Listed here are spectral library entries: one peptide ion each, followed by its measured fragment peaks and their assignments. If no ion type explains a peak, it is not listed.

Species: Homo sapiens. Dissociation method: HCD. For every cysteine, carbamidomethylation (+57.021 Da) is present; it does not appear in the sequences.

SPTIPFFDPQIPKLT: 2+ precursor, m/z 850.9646
157.097	10.1 [a2];
181.097	6.6 [PT-18 internal];
185.091	18.2 [b2];
199.107	4.2 [PT internal];
215.139	2.6 [y2-18];
217.133	7.3 [PF-28 internal];
226.118	17.0 [PQ internal];
226.154	32.3 [PK internal];
245.128	9.0 [PF internal];
258.144	4.8 [a3];
268.128	100.0 [b3-18];
286.139	50.8 [b3];
294.181	3.9 [PTI-18 internal];
312.192	2.1 [PTI internal];
339.201	15.3 [PQI internal];
339.238	14.0 [IPK internal];
341.144	3.0 [DPQ internal];
361.242	2.7 [y3];
371.228	23.9 [a4];
381.212	35.3 [b4-18];
392.194	3.2 [PFF internal];
399.222	12.9 [b4];
454.227	4.6 [DPQI internal];
458.296	45.8 [y4];
507.222	34.6 [PFFD internal];
564.347	2.5 [PQIPK internal];
571.380	5.9 [y5];
651.856	3.3 [y11^2];
677.431	7.0 [PQIPKL internal];
732.332	19.8 [PFFDPQ internal];
796.489	46.5 [y7];
905.429	3.0 [b8];
911.520	3.9 [y8];
1058.585	4.2 [y9];
1205.659	3.1 [y10];
1243.626	3.1 [b11];
1302.706	78.4 [y11]
Estimated probability: 0.99

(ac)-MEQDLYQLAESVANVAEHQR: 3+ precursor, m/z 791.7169
136.077	46.1 [imm. Y];
146.065	57.0 [a1];
174.060	72.0 [b1];
175.121	20.6 [y1];
201.125	59.3 [DL-28 internal];
229.121	40.2 [DL internal];
230.117	13.7 [EQ-28 internal];
240.100	72.1 [EQ-18 internal];
244.095	32.8 [QD internal];
258.110	28.4 [EQ internal];
292.131	46.7 [YQ internal];
303.104	27.6 [b2];
303.181	24.2 [y2];
355.128	85.5 [EQD-18 internal];
357.181	15.6 [QDL internal];
373.139	71.8 [EQD internal];
405.218	22.9 [LYQ internal];
440.236	45.7 [y3];
546.191	42.2 [b4];
569.286	31.7 [y4];
640.322	73.2 [y5];
655.833	23.4 [y12^2];
656.332	30.7 [y12^2 isotope];
712.373	50.7 [y13^2];
739.389	20.9 [y6];
767.396	21.3 [y14-18^2];
767.896	34.8 [y14-17^2];
768.391	41.6 [y14-17^2 isotope];
776.404	47.2 [y14^2];
853.435	56.1 [y7];
857.936	81.3 [y15^2];
914.483	27.5 [y16^2];
924.472	100.0 [y8];
971.996	54.7 [y17^2];
1023.552	32.4 [y9];
1027.516	22.2 [y18-17^2];
1036.025	14.9 [y18^2];
1100.541	16.4 [y19^2];
1110.574	52.9 [y10];
1239.622	41.4 [y11];
1310.654	57.0 [y12];
1423.736	24.8 [y13]
Estimated probability: 0.99